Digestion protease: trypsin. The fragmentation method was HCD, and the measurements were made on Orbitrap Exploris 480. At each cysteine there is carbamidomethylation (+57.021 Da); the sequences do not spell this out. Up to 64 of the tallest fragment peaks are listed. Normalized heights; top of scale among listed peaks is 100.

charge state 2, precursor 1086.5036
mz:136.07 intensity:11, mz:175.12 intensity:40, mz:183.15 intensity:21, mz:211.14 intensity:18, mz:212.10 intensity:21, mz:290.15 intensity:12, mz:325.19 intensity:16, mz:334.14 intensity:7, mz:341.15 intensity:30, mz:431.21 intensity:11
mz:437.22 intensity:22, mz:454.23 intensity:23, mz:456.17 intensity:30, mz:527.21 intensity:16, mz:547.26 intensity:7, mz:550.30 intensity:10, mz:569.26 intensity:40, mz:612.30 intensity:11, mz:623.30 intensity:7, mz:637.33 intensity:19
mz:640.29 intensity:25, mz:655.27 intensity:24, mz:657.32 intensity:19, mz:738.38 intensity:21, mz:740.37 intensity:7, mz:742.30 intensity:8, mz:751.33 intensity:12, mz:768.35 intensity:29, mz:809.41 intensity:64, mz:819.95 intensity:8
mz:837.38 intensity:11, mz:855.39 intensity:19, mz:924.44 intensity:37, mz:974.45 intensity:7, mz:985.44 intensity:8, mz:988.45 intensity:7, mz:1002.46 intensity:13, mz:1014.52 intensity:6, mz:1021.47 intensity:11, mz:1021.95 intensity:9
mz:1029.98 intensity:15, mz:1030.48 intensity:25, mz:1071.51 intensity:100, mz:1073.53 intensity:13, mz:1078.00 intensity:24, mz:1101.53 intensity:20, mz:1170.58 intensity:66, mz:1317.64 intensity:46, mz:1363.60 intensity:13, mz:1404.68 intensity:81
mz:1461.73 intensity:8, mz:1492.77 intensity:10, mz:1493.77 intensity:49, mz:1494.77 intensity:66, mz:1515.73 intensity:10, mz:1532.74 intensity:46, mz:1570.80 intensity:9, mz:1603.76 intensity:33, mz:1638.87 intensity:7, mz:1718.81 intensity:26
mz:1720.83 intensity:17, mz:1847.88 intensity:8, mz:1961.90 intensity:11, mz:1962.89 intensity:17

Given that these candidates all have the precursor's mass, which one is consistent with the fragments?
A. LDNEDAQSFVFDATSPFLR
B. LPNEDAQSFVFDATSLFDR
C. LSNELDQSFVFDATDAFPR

B. b and y ions with a match: 2 for A, 28 for B and 2 for C.

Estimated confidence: 90%
Ions assigned: y1 = 175.12 | y2 = 290.15 | y3 = 437.22 | y4 = 550.30 | y5 = 637.33 | y6 = 738.38 | y7 = 809.41 | y8 = 924.44 | y9 = 1071.51 | y10 = 1170.58 | y11 = 1317.64 | y12 = 1404.68 | y13 = 1532.74 | y14 = 1603.76 | y15 = 1718.81 | y16 = 1847.88 | y17 = 1961.90 | y18++ = 1029.98 | b2 = 211.14 | b3 = 325.19 | b4 = 454.23 | b5 = 569.26 | b6 = 640.29 | b7 = 768.35 | b8 = 855.39 | b9 = 1002.46 | b10 = 1101.53 | b12 = 1363.60 | y13-NH3 = 1515.73 | y18-NH3++ = 1021.47 | b7-NH3 = 751.33 | b8-H2O = 837.38 | b9-NH3 = 985.44 | a2 = 183.15 | a6 = 612.30 | a9 = 974.45 | a10 = 1073.53 | prec-NH3++ = 1078.00 | int(PN) = 212.10 | int(FDA) = 334.14 | int(PNE) = 341.15 | int(PNED) = 456.17 | int(PNEDA) = 527.21 | int(PNEDAQ) = 655.27 | y18++ iso1 = 1030.48